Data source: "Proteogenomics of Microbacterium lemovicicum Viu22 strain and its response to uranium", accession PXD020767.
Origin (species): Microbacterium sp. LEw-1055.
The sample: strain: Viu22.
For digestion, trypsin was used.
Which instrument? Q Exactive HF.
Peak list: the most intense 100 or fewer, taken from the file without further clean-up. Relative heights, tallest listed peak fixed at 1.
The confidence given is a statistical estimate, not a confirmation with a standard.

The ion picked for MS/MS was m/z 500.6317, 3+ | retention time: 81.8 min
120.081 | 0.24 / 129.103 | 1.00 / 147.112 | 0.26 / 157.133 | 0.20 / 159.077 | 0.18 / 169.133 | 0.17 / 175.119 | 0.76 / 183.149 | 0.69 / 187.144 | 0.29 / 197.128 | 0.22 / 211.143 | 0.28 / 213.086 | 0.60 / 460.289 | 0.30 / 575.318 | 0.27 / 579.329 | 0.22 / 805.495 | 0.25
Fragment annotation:
175.119	y(1) +R
460.289	y(4) +ALT
575.318	y(5) +D
579.329	y(10)++
197.128	b(2)-H2O
187.144	a(2)
Proposed peptide: TLKLEVLQDALTR, highly likely, 90%
PTMs: none
Theoretical neutral mass: 1498.8719 Da
Precursor error: +0.9 ppm
Backbone bonds with an ion: 4 of 12
Neutral mass: 1498.873 Da
Residues whose order the peaks leave open: T1-K3, L4-Q8, A10-T12